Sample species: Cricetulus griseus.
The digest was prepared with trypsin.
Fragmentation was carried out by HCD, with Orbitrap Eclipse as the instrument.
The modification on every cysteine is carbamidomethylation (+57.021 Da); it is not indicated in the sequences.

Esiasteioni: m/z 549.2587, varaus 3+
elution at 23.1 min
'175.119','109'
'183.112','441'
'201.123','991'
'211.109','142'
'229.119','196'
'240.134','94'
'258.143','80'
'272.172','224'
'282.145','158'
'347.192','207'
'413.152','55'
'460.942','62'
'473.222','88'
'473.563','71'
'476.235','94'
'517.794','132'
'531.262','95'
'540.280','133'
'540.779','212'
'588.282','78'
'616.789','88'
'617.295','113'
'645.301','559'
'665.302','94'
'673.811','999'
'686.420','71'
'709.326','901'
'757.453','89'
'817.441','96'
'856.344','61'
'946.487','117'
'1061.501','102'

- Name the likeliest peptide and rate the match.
  EVAGGGNDENKVEAEK
Confidence in the match: very strong, 99%

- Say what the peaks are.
  a2: 201.123
b2-H2O: 211.109
b2: 229.119
y2-H2O: 258.143
b3-H2O: 282.145
y3: 347.192
y14+++: 473.222
y4: 476.235
y9++: 531.262
y10++: 588.282
y11++: 616.789
y11++ isotope: 617.295
y12++: 645.301
y13-NH3++: 665.302
y13++: 673.811
y14++: 709.326
y7: 817.441
y8: 946.487
y9: 1061.501